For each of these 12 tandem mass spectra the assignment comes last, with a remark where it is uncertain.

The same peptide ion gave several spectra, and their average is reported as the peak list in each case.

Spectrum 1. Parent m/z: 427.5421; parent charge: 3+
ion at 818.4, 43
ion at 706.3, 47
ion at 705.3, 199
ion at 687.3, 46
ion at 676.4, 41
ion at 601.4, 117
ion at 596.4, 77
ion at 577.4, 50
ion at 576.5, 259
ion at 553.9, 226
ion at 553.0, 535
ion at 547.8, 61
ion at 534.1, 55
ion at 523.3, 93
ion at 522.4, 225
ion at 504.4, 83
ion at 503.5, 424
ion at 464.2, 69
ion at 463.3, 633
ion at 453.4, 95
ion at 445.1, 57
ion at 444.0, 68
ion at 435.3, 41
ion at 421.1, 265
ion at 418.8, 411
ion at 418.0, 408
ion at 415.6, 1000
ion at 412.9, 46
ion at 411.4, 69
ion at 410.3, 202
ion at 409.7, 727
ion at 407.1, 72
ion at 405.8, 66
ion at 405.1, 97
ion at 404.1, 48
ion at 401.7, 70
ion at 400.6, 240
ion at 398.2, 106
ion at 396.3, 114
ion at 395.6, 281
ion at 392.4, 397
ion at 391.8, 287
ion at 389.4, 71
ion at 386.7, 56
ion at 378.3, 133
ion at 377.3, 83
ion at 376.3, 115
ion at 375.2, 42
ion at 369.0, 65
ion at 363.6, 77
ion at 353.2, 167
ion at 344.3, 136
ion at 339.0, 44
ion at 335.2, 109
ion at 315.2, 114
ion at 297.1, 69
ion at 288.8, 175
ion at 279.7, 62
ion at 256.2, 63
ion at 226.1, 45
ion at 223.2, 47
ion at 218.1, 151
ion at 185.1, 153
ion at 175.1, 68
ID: SSHYTELSTQK
Assignment confidence: near certain
Modified residues: none
Theoretical neutral mass: 1279.6044 Da
Protein match: DNA mismatch repair protein msh2 (msh2, O74773)
Species: Schizosaccharomyces pombe
Order not fixed by the main ion series: H3-E6, Q10-K11
Assigned peaks: 175.1 -> b(2) | 288.8 -> b(5)^2+ or y(5)^2+ | 344.3 -> b(6)-18^2+ or y(6)-18^2+ | 353.2 -> y(6)^2+ or b(6)^2+ | 376.3 -> y(3) | 409.7 -> b(7)^2+ | 453.4 -> b(8)^2+ | 463.3 -> y(4) | 464.2 -> y(4) isotope | 503.5 -> b(9)^2+ | 576.5 -> y(5) | 577.4 -> y(5) isotope | 705.3 -> b(6) or y(6) | 818.4 -> b(7)

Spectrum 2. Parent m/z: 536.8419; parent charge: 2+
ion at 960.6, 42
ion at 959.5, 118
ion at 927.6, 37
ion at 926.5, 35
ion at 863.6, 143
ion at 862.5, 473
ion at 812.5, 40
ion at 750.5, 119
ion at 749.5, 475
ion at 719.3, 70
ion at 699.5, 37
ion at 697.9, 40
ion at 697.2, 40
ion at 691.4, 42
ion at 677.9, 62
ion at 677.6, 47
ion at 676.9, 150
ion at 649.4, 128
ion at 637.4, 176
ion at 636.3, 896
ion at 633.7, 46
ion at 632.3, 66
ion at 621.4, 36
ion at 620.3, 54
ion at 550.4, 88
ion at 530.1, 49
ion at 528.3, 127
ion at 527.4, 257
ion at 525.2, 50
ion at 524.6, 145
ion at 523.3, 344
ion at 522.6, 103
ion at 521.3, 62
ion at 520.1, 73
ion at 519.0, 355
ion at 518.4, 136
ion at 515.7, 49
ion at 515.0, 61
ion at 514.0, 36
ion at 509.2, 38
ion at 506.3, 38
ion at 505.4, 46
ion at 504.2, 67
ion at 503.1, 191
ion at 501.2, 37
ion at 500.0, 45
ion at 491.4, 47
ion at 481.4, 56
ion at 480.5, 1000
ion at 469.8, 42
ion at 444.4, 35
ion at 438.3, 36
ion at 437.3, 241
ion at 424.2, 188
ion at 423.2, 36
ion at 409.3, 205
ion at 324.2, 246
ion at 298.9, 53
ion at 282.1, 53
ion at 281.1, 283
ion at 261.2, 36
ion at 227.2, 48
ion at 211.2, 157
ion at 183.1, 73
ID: LPLIIVYNK
Assignment confidence: near certain
Modified residues: none
Theoretical neutral mass: 1071.6692 Da
Protein match: GPN-loop GTPase 1 (SPBC119.15, O42906)
Species: Schizosaccharomyces pombe
Order not fixed by the main ion series: none
Assigned peaks: 183.1 -> a(2) | 211.2 -> b(2) | 261.2 -> y(2) | 324.2 -> b(3) | 409.3 -> a(4) | 424.2 -> y(3) | 437.3 -> b(4) | 438.3 -> b(4) isotope | 480.5 -> y(8)^2+ | 523.3 -> y(4) | 550.4 -> b(5) | 636.3 -> y(5) | 637.4 -> y(5) isotope | 649.4 -> b(6) | 749.5 -> y(6) | 750.5 -> y(6) isotope | 812.5 -> b(7) | 862.5 -> y(7) | 863.6 -> y(7) isotope | 926.5 -> b(8) | 959.5 -> y(8) | 960.6 -> y(8) isotope

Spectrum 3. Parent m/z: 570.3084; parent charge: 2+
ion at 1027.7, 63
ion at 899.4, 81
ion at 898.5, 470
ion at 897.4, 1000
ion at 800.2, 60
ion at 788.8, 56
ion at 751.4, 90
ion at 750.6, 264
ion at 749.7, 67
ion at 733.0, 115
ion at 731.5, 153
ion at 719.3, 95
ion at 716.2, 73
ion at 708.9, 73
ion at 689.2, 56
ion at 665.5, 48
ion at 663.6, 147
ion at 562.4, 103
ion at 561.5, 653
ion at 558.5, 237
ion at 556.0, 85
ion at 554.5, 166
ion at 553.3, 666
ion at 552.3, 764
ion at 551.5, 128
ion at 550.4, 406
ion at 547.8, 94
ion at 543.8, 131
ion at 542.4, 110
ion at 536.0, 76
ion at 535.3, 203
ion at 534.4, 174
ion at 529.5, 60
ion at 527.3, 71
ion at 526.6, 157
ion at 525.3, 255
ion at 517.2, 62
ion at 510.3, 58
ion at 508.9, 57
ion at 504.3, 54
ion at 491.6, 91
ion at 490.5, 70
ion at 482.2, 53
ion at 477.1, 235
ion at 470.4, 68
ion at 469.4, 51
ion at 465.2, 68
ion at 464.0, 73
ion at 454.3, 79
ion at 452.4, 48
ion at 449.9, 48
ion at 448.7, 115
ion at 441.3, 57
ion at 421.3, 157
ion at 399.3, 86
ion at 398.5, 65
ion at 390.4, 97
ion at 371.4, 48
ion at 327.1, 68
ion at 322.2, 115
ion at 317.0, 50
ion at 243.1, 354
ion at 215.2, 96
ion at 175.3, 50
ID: LEFSLEVFR
Assignment confidence: near certain
Modified residues: none
Theoretical neutral mass: 1138.6023 Da
Protein match: SAGA complex/NuA4 acetyltransferase complex subunit Tra1 (tra1, Q9HFE8)
Species: Schizosaccharomyces pombe
Order not fixed by the main ion series: L1-E2
Assigned peaks: 175.3 -> y(1) | 215.2 -> a(2) | 243.1 -> b(2) | 322.2 -> y(2) | 390.4 -> b(3) | 421.3 -> y(3) | 477.1 -> b(4) | 550.4 -> y(4) | 551.5 -> y(4) isotope | 561.5 -> precursor-18^2+ | 663.6 -> y(5) | 719.3 -> b(6) | 750.6 -> y(6) | 751.4 -> y(6) isotope | 897.4 -> y(7) | 898.5 -> y(7) isotope

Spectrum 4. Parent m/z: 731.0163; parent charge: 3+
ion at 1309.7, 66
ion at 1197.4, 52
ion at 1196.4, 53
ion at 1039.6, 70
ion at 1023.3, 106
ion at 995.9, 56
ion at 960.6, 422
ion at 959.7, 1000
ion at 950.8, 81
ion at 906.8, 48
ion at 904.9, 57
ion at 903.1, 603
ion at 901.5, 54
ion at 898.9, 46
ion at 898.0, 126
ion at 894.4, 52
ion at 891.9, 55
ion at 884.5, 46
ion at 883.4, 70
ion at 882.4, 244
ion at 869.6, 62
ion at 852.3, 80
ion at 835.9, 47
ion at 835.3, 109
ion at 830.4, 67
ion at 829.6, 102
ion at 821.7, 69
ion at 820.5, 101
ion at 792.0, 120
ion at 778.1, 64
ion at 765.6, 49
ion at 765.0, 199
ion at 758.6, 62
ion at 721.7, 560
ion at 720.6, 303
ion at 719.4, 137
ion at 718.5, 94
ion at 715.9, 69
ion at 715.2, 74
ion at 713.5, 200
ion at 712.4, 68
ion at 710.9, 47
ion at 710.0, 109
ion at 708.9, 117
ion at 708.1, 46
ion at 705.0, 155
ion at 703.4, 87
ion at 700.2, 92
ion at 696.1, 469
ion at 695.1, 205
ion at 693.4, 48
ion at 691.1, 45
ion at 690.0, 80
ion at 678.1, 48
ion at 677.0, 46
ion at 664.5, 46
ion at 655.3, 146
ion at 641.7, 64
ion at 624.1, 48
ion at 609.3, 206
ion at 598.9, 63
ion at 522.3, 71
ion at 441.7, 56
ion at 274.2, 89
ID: LC[+57.0215]LFEPLHDAIC[+57.0215]ISC[+57.0215]TNK
Assignment confidence: near certain
Modified residues: carbamidomethylation on C2, carbamidomethylation on C12 and carbamidomethylation on C15
Theoretical neutral mass: 2190.0272 Da
Protein match: Membrane glycoprotein spo14 (spo14, Q10659)
Species: Schizosaccharomyces pombe
Order not fixed by the main ion series: P6-A10, C12-I13, C15-N17
Assigned peaks: 274.2 -> b(2) | 441.7 -> y(7)^2+ | 522.3 -> y(4) | 598.9 -> b(10)^2+ | 609.3 -> y(5) | 655.3 -> b(11)^2+ | 765.0 -> y(13)^2+ | 792.0 -> b(13)^2+ | 820.5 -> y(14)-18^2+ | 829.6 -> y(14)^2+ | 835.3 -> b(14)^2+ | 882.4 -> y(7) | 883.4 -> y(7) isotope | 903.1 -> y(15)^2+ | 959.7 -> y(16)^2+ | 1023.3 -> b(17)^2+ | 1039.6 -> y(17)^2+ | 1309.7 -> b(11)

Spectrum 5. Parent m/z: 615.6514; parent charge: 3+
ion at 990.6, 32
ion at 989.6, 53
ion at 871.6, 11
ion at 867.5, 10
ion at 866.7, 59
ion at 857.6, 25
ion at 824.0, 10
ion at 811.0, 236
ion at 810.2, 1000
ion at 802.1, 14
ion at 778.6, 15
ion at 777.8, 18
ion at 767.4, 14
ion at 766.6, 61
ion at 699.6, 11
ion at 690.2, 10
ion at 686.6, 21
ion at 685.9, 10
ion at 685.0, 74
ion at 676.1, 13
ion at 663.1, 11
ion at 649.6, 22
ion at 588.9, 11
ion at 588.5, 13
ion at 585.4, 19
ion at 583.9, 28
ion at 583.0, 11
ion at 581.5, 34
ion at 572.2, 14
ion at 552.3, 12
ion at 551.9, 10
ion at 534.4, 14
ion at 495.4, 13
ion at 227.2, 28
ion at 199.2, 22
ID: IISYAQGFM[+15.9949]LMREAAK
Assignment confidence: toss-up
Alternative assignments: IISYAQGFMLM[+15.9949]REAAK [toss-up]
The peaks do not settle the modification site.
Protein match: 6-phosphogluconate dehydrogenase, decarboxylating (SPBC660.16, P78812)
Species: Schizosaccharomyces pombe
Assigned peaks (top candidate): 199.2 -> a(2) | 227.2 -> b(2) | 649.6 -> y(11)^2+ | 685.0 -> y(12)^2+ | 766.6 -> y(13)^2+ | 810.2 -> y(14)^2+ | 857.6 -> y(15)-18^2+ | 866.7 -> y(15)^2+

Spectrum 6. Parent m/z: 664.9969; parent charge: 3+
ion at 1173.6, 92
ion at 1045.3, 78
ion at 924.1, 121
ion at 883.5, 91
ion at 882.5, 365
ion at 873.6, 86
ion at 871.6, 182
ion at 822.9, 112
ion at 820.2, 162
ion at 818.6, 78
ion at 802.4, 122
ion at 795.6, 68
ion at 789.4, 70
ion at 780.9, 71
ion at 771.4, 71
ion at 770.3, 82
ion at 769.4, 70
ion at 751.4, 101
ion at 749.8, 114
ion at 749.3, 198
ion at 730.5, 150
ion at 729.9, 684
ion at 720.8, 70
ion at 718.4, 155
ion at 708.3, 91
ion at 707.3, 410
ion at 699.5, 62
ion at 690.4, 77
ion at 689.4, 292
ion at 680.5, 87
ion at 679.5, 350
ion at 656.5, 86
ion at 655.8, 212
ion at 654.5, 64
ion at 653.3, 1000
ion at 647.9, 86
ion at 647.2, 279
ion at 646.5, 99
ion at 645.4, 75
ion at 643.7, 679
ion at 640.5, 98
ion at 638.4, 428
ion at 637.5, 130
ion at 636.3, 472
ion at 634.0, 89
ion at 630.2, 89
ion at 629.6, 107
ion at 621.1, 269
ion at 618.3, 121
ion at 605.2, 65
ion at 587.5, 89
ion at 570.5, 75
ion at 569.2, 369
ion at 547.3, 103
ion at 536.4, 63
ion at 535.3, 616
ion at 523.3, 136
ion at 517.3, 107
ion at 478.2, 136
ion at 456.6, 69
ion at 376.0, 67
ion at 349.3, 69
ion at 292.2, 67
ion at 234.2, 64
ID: NPEDISLLYQLATGEDSK
Assignment confidence: near certain
Modified residues: none
Theoretical neutral mass: 1991.9688 Da
Protein match: Nucleoporin nup85 (nup85, Q9UUE5)
Species: Schizosaccharomyces pombe
Order not fixed by the main ion series: N1-I5, S6-L8
Assigned peaks: 234.2 -> y(2) | 349.3 -> y(3) | 478.2 -> y(4) | 517.3 -> y(5)-18 | 523.3 -> b(9)^2+ | 535.3 -> y(5) | 536.4 -> y(5) isotope | 547.3 -> y(10)-18^2+ | 569.2 -> b(5) | 587.5 -> b(10)^2+ | 618.3 -> y(6)-18 | 636.3 -> y(6) | 643.7 -> b(11)^2+ | 679.5 -> b(12)^2+ | 707.3 -> y(7) | 708.3 -> y(7) isotope | 720.8 -> b(13)-18^2+ | 729.9 -> b(13)^2+ | 751.4 -> b(7)-18 | 802.4 -> y(8)-18 | 822.9 -> b(15)^2+ | 871.6 -> b(16)-18^2+ | 882.5 -> b(8) | 883.5 -> b(8) isotope | 924.1 -> b(17)^2+ | 1173.6 -> b(10)

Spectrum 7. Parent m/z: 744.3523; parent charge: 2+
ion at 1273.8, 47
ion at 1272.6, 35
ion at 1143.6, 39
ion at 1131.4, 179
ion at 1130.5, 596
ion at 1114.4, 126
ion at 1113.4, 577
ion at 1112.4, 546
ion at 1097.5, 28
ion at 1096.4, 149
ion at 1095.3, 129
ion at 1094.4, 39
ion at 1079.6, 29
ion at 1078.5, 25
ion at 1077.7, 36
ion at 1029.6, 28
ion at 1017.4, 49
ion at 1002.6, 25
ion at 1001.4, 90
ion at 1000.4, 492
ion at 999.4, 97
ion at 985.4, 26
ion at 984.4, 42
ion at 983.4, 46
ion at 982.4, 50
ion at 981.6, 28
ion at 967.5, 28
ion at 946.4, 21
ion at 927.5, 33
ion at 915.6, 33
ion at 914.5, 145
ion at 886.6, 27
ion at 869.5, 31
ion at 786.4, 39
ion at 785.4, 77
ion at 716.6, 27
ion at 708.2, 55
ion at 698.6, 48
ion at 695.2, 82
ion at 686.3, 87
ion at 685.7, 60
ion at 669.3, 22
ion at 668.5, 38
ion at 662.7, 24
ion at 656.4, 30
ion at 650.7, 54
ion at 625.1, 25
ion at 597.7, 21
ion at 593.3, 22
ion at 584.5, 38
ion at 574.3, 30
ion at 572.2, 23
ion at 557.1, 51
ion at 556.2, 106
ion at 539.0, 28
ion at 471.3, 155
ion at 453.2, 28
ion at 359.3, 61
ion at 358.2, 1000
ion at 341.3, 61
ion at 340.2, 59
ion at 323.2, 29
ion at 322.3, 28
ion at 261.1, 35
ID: QSENDESNLIPNK
Assignment confidence: near certain
Modified residues: none
Theoretical neutral mass: 1486.6900 Da
Protein match: ATP-dependent RNA helicase dbp5 (dbp5, Q09747)
Species: Schizosaccharomyces pombe
Order not fixed by the main ion series: Q1-S2, S7-N8, N12-K13
Assigned peaks: 261.1 -> y(2) | 340.2 -> y(3)-18 | 358.2 -> y(3) | 359.3 -> y(3) isotope | 471.3 -> y(4) | 556.2 -> b(5)-18 | 574.3 -> b(5) | 584.5 -> y(5) | 686.3 -> b(6)-17 | 785.4 -> y(7) | 786.4 -> y(7) isotope | 914.5 -> y(8) | 915.6 -> y(8) isotope | 999.4 -> b(9)-18 | 1000.4 -> b(9)-17 | 1001.4 -> b(9)-17 isotope | 1017.4 -> b(9) | 1029.6 -> y(9) | 1112.4 -> b(10)-18 | 1113.4 -> b(10)-17 | 1114.4 -> b(10)-17 isotope | 1130.5 -> b(10) | 1131.4 -> b(10) isotope | 1143.6 -> y(10) | 1272.6 -> y(11)

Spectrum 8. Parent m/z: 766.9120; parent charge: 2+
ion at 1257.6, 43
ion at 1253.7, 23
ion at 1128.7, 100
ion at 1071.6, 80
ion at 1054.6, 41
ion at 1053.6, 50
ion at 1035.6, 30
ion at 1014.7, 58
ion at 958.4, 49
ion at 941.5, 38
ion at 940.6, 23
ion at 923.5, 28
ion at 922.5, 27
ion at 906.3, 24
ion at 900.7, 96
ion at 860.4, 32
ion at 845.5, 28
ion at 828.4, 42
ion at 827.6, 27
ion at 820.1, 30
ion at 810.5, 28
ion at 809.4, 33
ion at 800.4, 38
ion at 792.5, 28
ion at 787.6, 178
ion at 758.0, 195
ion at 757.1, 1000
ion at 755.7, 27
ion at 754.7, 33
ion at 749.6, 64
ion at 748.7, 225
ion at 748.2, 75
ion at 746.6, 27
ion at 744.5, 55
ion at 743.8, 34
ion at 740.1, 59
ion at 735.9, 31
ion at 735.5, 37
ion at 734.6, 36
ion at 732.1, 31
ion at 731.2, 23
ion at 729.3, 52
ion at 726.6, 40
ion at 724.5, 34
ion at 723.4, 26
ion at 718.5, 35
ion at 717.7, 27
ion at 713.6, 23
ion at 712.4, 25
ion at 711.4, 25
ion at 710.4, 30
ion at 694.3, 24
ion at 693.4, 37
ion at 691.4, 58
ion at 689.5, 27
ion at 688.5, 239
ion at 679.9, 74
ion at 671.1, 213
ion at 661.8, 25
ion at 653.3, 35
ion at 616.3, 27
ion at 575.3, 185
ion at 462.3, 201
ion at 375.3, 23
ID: SSTENNLVILSIDK
Assignment confidence: near certain
Modified residues: none
Theoretical neutral mass: 1531.8094 Da
Protein match: Twinfilin (twf1, O94399)
Species: Schizosaccharomyces pombe
Order not fixed by the main ion series: S1-T3, I12-K14
Assigned peaks: 375.3 -> y(3) | 462.3 -> y(4) | 575.3 -> y(5) | 616.3 -> b(6)-17 | 671.1 -> y(12)-18^2+ | 688.5 -> y(6) | 689.5 -> y(6) isotope | 729.3 -> b(7)-17 | 787.6 -> y(7) | 828.4 -> b(8)-17 | 845.5 -> b(8) | 900.7 -> y(8) | 940.6 -> b(9)-18 | 941.5 -> b(9)-17 | 958.4 -> b(9) | 1014.7 -> y(9) | 1053.6 -> b(10)-18 | 1071.6 -> b(10) | 1128.7 -> y(10) | 1253.7 -> b(12)-18 | 1257.6 -> y(11)

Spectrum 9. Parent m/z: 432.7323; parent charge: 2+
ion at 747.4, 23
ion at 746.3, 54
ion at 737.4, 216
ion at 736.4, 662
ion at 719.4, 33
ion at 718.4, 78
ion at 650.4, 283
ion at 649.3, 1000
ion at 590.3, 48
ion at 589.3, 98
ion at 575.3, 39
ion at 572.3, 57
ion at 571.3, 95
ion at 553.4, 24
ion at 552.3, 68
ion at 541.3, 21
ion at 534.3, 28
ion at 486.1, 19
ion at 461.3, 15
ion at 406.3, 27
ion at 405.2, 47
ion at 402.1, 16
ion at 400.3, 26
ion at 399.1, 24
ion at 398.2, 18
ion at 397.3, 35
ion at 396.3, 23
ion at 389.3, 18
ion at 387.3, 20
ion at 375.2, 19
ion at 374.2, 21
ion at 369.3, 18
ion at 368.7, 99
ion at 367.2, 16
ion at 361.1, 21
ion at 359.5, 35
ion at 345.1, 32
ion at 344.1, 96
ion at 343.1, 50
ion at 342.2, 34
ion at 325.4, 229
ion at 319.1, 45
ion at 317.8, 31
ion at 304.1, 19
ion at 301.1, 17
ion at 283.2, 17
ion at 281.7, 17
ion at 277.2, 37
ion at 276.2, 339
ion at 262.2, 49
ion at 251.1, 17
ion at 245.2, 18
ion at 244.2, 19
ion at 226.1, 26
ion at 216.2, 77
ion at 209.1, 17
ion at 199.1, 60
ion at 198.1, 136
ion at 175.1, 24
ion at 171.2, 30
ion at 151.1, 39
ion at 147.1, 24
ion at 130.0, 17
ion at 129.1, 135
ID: KSPFETR
Assignment confidence: near certain
Modified residues: none
Theoretical neutral mass: 863.4501 Da
Protein match: Probable 5-methyltetrahydropteroyltriglutamate--homocysteine methyltransferase (met26, Q9UT19)
Species: Schizosaccharomyces pombe
Order not fixed by the main ion series: none
Assigned peaks: 175.1 -> y(1) | 198.1 -> b(2)-18 | 216.2 -> b(2) | 276.2 -> y(2) | 325.4 -> y(5)^2+ | 368.7 -> y(6)^2+ | 387.3 -> y(3)-18 | 405.2 -> y(3) | 534.3 -> y(4)-18 | 552.3 -> y(4) | 553.4 -> y(4) isotope | 571.3 -> b(5)-18 | 589.3 -> b(5) | 590.3 -> b(5) isotope | 649.3 -> y(5) | 650.4 -> y(5) isotope | 718.4 -> y(6)-18 | 736.4 -> y(6) | 737.4 -> y(6) isotope

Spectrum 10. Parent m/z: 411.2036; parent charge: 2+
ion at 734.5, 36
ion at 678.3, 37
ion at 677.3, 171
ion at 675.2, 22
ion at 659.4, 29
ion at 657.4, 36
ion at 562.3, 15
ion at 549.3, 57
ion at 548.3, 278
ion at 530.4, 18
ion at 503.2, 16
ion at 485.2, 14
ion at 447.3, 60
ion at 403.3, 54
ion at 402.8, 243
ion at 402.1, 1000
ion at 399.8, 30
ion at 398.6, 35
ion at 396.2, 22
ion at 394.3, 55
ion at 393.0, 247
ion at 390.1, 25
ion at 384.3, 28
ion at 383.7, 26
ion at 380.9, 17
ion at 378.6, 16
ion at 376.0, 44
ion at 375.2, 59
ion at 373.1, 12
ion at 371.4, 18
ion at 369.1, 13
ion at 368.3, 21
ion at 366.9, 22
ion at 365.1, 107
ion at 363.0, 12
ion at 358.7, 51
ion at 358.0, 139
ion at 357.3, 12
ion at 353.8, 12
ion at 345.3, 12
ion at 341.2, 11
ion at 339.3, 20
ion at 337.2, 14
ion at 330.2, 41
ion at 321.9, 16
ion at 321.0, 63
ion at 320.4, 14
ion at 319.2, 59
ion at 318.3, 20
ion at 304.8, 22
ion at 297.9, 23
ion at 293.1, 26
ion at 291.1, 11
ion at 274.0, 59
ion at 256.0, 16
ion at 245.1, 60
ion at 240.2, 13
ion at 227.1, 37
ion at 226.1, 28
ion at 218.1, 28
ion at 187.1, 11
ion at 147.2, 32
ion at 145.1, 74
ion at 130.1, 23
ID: SGETQTAK
Assignment confidence: near certain
Modified residues: none
Theoretical neutral mass: 820.3927 Da
Protein match: Protein vip1 (vip1, P87216)
Species: Schizosaccharomyces pombe
Order not fixed by the main ion series: S1-G2
Assigned peaks: 130.1 -> y(1)-17 | 145.1 -> b(2) | 147.2 -> y(1) | 218.1 -> y(2) | 319.2 -> y(3) | 375.2 -> b(4) | 402.1 -> precursor-18^2+ | 447.3 -> y(4) | 548.3 -> y(5) | 549.3 -> y(5) isotope | 657.4 -> b(7)-18 | 659.4 -> y(6)-18 | 677.3 -> y(6) | 678.3 -> y(6) isotope

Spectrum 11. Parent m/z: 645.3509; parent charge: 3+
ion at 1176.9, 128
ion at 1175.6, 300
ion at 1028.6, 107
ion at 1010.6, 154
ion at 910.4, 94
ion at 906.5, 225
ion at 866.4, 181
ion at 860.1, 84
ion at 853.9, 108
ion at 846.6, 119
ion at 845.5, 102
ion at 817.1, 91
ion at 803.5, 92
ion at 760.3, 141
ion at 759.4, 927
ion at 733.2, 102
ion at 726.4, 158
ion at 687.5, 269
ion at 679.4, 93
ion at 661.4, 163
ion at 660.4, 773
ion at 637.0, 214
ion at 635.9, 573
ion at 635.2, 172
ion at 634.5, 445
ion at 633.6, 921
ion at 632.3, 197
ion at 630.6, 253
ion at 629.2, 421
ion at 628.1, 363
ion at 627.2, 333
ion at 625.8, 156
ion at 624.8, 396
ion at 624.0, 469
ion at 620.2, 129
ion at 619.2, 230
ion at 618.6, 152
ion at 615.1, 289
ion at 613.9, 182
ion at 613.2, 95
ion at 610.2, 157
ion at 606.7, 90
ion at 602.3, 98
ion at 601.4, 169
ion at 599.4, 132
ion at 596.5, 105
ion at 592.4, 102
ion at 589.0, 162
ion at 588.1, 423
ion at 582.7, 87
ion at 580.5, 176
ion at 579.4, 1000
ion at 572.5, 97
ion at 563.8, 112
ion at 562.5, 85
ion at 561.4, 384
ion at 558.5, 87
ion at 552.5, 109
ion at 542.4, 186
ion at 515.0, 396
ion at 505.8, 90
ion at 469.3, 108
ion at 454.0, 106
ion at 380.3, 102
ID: IPFAIIASNTFVVNNEGK
Assignment confidence: very likely
Modified residues: none
Theoretical neutral mass: 1933.0309 Da
Protein match: Septin homolog spn1 (spn1, O36023)
Species: Schizosaccharomyces pombe
Order not fixed by the main ion series: I1-I5, I6-A7, S8-T10, N14-K18
Assigned peaks: 380.3 -> y(7)^2+ | 454.0 -> y(8)^2+ | 505.8 -> b(10)-18^2+ | 515.0 -> b(10)^2+ | 542.4 -> b(5) | 561.4 -> y(5) or y(10)^2+ | 579.4 -> b(11)-18^2+ | 660.4 -> y(6) | 661.4 -> y(6) isotope | 687.5 -> b(13)^2+ | 726.4 -> b(7) | 759.4 -> y(7) | 760.3 -> y(7) isotope | 906.5 -> y(8) | 1010.6 -> b(10)-18 | 1028.6 -> b(10) | 1175.6 -> b(11)

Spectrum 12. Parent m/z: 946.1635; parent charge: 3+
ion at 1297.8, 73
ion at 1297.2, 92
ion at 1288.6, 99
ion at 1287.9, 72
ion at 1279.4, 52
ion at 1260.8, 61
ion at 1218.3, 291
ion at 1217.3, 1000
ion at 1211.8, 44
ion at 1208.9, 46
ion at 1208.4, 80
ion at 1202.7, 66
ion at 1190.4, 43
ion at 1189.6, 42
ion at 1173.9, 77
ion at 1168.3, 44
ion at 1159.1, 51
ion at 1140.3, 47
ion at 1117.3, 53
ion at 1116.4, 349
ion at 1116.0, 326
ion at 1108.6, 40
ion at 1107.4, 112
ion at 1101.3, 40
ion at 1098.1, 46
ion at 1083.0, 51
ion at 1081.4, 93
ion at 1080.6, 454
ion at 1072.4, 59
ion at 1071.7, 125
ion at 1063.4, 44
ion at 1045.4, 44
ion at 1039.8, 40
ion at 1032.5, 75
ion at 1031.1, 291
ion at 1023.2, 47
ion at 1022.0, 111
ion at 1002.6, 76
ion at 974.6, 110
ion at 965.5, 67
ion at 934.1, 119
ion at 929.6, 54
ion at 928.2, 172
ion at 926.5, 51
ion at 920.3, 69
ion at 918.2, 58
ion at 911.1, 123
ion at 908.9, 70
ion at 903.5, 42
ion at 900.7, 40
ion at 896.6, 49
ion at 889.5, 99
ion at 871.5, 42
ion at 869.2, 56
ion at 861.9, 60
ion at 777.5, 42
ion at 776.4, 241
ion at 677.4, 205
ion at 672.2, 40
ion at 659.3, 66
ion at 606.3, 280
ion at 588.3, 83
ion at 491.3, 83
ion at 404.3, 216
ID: ITSLSGLSNATGSALFNSLLLVADSC[+57.0215]PK
Assignment confidence: near certain
Modified residues: carbamidomethylation on C26
Theoretical neutral mass: 2835.4688 Da
Protein match: UPF0674 endoplasmic reticulum membrane protein C2G5.01 (SPBC2G5.01, O94280)
Species: Schizosaccharomyces pombe
Order not fixed by the main ion series: I1-L4, G6-S8, N9-T11, G12-S13, L15-N17, S18-L19, P27-K28
Assigned peaks: 404.3 -> y(3) | 491.3 -> y(4) | 588.3 -> y(5)-18 | 606.3 -> y(5) | 659.3 -> y(6)-18 | 677.4 -> y(6) | 776.4 -> y(7) | 777.5 -> y(7) isotope | 871.5 -> y(8)-18 | 889.5 -> y(8) | 896.6 -> y(17)^2+ | 918.2 -> b(19)^2+ | 974.6 -> b(20)^2+ | 1002.6 -> y(9) | 1039.8 -> y(20)^2+ | 1071.7 -> b(22)-18^2+ | 1080.6 -> b(22)^2+ | 1107.4 -> b(23)-18^2+ | 1116.4 -> b(23)^2+ | 1168.3 -> y(23)^2+ | 1189.6 -> b(13) | 1202.7 -> y(11) | 1208.4 -> b(25)-18^2+ | 1211.8 -> y(24)^2+ | 1217.3 -> b(25)^2+ | 1260.8 -> b(14) | 1297.2 -> b(26)^2+

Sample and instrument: The specimen is from Schizosaccharomyces pombe. Peptide fragmentation: CID. Fragment masses are of low resolution, good to about 0.5 m/z.